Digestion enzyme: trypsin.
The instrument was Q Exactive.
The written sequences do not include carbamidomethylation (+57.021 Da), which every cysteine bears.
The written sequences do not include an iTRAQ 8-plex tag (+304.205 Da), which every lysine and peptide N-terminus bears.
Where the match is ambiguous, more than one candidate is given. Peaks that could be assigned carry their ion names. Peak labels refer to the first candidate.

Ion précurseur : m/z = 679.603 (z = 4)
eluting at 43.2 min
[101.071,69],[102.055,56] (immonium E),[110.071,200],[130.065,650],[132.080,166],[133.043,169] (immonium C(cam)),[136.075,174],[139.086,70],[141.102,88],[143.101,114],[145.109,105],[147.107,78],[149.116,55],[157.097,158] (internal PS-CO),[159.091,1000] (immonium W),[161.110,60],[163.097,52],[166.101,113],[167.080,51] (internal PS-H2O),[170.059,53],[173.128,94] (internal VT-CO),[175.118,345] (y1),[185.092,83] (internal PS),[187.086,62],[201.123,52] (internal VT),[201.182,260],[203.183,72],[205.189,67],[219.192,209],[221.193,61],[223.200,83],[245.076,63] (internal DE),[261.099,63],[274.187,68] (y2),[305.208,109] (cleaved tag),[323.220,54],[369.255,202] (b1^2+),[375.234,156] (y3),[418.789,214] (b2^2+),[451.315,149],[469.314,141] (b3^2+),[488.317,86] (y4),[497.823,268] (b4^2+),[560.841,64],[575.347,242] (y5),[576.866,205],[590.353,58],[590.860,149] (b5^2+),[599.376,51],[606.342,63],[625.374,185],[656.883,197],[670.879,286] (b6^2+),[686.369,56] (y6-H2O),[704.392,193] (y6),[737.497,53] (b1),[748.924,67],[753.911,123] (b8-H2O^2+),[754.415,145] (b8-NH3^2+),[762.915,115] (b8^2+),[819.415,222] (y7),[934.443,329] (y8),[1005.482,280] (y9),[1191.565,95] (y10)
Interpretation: KVTGWCPSWADDESITVR
Estimated confidence: 99%
PTMs: only the fixed ones | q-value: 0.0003 | Protein: Eukaryotic translation initiation factor 2A (X2IYW1) | Position in protein: 126-143 | Taxon: Ctenopharyngodon idella | Measured neutral mass: 2714.383 Da | Order not shown by the fragments: P7-S8